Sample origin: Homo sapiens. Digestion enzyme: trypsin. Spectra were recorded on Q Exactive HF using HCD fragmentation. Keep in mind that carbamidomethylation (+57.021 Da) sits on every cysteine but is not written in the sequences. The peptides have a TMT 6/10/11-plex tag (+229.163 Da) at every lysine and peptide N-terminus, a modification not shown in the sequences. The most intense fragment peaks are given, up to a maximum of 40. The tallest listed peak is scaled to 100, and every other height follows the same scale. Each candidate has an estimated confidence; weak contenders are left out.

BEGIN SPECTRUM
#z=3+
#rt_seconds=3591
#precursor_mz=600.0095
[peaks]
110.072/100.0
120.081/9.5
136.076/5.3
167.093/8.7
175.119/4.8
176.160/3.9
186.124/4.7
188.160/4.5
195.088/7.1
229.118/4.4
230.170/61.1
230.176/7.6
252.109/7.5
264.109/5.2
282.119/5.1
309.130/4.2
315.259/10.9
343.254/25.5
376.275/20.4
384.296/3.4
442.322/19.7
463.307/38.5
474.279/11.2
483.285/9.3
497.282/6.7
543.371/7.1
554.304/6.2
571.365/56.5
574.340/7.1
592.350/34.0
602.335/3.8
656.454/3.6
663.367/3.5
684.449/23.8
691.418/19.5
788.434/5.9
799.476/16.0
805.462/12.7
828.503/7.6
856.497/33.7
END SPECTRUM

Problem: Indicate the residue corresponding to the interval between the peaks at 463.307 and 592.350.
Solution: The observed gap, 129.043, agrees with the residue mass of glutamate (E), 129.043.

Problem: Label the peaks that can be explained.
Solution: y1 +K 376.275, y2 +S 463.307, y3 +E 592.350, y4 +V 691.418, y5 +N 805.462, b1 +L 343.254, b2 +V 442.322, b3 +E 571.365, b4 +I 684.449, b5 +N[Deamidated] 799.476, b6 +G 856.497, b7 2+ +H 497.282, b8 2+ +N 554.304, y3-H2O 574.340, y5-NH3 788.434, a1 315.259, a3 543.371, a4 656.454, a6 828.503, int(GH-CO) 167.093, int(GH) 195.088, int(VE) 229.118, int(HN) 252.109, int(GHN) 309.130, immonium H 110.072, whole tag 230.170

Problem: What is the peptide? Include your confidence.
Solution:
- LVEIN[Deamidated]GHNVESK, secure